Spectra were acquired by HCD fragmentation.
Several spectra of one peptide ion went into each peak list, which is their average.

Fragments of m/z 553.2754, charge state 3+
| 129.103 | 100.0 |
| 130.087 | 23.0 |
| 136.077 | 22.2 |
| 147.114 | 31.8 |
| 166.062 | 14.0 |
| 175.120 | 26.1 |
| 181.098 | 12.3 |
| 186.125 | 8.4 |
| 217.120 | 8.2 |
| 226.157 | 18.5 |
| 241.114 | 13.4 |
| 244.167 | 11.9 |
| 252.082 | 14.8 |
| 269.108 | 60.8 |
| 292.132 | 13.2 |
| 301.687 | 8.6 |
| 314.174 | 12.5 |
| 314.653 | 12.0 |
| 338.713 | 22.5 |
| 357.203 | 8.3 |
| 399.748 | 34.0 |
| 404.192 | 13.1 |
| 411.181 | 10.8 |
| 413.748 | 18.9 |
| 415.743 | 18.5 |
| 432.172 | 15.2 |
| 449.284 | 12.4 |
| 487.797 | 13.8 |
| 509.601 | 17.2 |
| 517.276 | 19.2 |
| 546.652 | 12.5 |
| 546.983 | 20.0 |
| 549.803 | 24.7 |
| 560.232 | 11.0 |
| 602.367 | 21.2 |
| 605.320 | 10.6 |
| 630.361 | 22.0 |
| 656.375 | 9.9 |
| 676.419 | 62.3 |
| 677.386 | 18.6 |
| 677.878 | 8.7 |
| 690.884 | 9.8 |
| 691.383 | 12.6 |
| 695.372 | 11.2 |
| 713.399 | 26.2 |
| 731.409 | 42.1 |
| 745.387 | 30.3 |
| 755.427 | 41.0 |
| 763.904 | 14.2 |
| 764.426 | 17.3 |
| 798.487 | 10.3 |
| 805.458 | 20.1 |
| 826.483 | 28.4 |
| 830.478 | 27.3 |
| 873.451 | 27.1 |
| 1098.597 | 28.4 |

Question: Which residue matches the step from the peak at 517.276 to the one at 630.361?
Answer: The gap is 113.085, which matches leucine or isoleucine (L/I), residue mass 113.084.

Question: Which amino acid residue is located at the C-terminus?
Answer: It is arginine (R).

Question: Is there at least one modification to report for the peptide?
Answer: Negative.

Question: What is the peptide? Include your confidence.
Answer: MHYQPKQDLLNDR
Estimated confidence: 99%

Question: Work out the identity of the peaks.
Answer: 269.108 (b2), 745.387 (y6), 1098.597 (y9), 873.451 (y7), 175.120 (y1), 549.803 (y9^2+), 136.077 (immonium Y), 630.361 (y5), 517.276 (y4), 509.601 (y12^3+), 432.172 (b3), 241.114 (a2), 404.192 (y3), 560.232 (b4), 605.320 (y10-17^2+)